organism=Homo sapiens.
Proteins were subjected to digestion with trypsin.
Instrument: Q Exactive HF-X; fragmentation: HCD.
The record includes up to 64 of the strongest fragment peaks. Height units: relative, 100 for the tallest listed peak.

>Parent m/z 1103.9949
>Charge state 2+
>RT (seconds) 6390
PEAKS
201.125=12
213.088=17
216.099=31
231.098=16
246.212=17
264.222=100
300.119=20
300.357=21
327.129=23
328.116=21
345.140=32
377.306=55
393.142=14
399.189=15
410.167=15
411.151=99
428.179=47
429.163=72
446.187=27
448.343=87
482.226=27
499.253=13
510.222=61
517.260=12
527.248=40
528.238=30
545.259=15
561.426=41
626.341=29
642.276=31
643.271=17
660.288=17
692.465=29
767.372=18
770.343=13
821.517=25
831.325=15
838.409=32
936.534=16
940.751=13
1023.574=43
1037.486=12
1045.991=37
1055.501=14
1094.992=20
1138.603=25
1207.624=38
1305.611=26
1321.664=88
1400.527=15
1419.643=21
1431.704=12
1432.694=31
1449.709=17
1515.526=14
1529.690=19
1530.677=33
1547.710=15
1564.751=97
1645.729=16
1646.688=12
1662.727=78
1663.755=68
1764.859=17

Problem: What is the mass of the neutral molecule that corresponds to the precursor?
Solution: With 1.00728 as the proton mass, (m/z − 1.00728) × 2 = 2205.975 Da.

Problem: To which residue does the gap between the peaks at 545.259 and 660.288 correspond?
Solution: The match is aspartate (D): gap 115.029, residue mass 115.027.

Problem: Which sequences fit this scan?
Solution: QSETVDQNS[+79.9663]DSDEMLAILK[+4.0251]
How sure: confident

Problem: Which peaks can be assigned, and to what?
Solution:
201.125,internal TV
213.088,internal ET-18
216.099,b2
231.098,internal ET
246.212,y2-18
264.222,y2
327.129,b3-18
328.116,b3-17
345.140,b3
377.306,y3
428.179,b4-18
429.163,b4-17
446.187,b4
448.343,y4
517.260,a5
527.248,b5-18
528.238,b5-17
545.259,b5
561.426,y5
642.276,b6-18
660.288,b6
692.465,y6
770.343,b7-18
821.517,y7
936.534,y8
1023.574,y9
1094.992,parent-18(2+)
1138.603,y10
1207.624,y11-98
1305.611,y11
1321.664,y12-98
1419.643,y12
1449.709,y13-98
1515.526,b13
1529.690,y13-18
1530.677,y13-17
1547.710,y13
1564.751,y14-98
1645.729,y14-17
1662.727,y14
1764.859,y16-98

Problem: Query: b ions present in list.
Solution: b2, b3, b4, b5, b6 and b13.